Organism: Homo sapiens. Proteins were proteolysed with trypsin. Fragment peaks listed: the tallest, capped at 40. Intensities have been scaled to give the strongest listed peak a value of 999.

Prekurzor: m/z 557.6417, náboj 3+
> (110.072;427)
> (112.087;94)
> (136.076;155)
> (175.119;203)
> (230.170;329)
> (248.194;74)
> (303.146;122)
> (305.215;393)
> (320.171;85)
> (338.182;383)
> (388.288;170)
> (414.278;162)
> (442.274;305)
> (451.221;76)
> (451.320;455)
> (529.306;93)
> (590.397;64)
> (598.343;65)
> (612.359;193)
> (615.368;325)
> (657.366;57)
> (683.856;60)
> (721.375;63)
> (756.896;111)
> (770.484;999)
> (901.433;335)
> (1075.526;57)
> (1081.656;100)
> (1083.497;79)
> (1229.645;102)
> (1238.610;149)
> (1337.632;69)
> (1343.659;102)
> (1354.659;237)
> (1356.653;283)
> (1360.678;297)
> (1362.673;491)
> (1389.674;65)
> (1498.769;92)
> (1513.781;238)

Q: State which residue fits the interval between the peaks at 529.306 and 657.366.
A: Observed difference: 128.060. Matching residue: glutamine (Q). Residue mass: 128.059.

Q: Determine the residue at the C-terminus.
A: That is lysine (K).

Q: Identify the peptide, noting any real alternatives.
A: [TMTpro]-HSQEDYRK[TMTpro] - very high

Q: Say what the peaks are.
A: 451.32 y1, 770.48 y3, 1229.65 y7, 442.27 b1, 529.31 b2, 657.37 b3, 901.43 b5, 451.22 b5++, 590.40 y2-NH3, 414.28 a1, 110.07 Imm-H, 112.09 Imm-R-NH3, 136.08 Imm-Y, 305.22 intact tag